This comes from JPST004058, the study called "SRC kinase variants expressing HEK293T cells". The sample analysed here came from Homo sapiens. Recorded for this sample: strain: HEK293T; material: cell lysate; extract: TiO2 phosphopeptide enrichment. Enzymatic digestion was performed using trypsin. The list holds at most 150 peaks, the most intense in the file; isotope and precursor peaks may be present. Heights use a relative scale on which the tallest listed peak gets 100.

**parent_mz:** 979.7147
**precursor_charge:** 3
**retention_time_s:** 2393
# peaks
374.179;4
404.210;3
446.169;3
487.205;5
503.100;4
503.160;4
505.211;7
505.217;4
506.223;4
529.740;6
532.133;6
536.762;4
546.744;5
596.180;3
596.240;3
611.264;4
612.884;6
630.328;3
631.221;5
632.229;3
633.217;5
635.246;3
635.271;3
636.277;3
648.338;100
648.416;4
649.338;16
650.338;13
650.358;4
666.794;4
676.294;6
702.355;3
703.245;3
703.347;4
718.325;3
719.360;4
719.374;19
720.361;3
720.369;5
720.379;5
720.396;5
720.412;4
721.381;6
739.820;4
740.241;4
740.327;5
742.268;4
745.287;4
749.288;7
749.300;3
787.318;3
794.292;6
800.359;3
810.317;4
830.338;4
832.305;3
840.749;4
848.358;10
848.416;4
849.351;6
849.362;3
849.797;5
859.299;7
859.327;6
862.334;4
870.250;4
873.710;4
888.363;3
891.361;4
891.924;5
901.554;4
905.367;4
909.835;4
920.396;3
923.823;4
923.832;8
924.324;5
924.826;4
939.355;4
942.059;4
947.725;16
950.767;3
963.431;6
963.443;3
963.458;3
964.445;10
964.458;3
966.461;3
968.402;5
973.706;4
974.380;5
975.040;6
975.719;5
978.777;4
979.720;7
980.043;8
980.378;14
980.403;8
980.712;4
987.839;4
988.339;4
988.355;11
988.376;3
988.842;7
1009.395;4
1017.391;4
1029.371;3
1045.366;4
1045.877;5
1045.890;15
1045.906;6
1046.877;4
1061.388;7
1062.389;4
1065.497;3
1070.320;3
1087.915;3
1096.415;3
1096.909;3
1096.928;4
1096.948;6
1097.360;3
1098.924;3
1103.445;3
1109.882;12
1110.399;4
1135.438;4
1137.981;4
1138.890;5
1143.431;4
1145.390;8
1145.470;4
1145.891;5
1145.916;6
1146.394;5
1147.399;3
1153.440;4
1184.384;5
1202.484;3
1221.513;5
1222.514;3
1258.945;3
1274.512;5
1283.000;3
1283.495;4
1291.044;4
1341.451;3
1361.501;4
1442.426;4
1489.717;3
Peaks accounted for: 404.21 y3 +QEK, 648.34 y5 +PF, 719.37 y6 +A, 848.42 y7 +E, 963.43 y8 +D, 546.74 y9++ +E, 1221.51 y10 +E, 611.26 y10++, 739.82 y12++ +QE, 374.18 b3 +EML, 505.22 b4 +M, 749.29 b6 +ED, 848.36 b7 +V, 905.37 b8 +G, 630.33 y5-H2O, 702.36 y6-NH3, 666.79 y11-H2O++, 1143.43 y19-H2O++, 487.21 b4-H2O, 830.34 b7-H2O, 974.38 b9-H3PO4, 1103.45 b10-H3PO4, 1361.50 b12-H3PO4, 973.71 p-H2O+++, 979.72 p+++, 503.16 EEED internal, 649.34 y5 M+1, 650.34 y5 M+2, 720.38 y6 M+1, 740.33 y12++ M+1, 849.36 b7 M+1, 1222.51 y10 M+1
ID: EMLMEDVGS[Phospho]EEEQEEEDEAPFQEK
Chance of being right: 99%
Elemental formula: C117H178N27O55PS2 | Calculated mass: 2936.1141 Da | Precursor mass error: +2.8 ppm | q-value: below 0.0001 | Source protein: Nuclear ubiquitous casein and cyclin-dependent kinase substrate 1 (NUCKS1, Q9H1E3) | Residues: 105-128 | Observed mass: 2936.122 Da | Stretches of unproven order: E1-L3, E5-D6, S9-E12, Q13-E14, P20-F21, Q22-K24